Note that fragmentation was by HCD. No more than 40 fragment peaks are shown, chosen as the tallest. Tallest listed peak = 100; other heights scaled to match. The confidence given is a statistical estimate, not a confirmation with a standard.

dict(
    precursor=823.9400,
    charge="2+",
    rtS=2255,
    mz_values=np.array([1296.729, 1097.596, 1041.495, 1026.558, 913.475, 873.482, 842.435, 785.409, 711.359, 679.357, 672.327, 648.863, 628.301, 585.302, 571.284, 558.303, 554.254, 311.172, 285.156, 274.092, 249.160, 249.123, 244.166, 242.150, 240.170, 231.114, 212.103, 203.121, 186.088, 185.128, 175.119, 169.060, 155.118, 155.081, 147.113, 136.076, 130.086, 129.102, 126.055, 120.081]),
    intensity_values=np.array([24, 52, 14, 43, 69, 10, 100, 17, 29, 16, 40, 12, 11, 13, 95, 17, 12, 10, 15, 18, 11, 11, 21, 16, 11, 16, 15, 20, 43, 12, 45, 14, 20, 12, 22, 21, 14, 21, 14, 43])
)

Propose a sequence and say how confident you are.
1. FTTSLALAGLTPPSDR, probability 0.99

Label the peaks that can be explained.
imm. F 120.081
y1 175.119
internal LA 185.128
b2-H2O 231.114
internal LAG 242.150
b2 249.123
y5-NH3 554.254
y5 571.284
y6 672.327
y7 785.409
y8 842.435
y9 913.475
y10 1026.558
y11 1097.596

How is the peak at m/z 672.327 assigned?
The ion at m/z 672.327 is y6, corresponding to the last 6 residues (TPPSDR), charge 1+.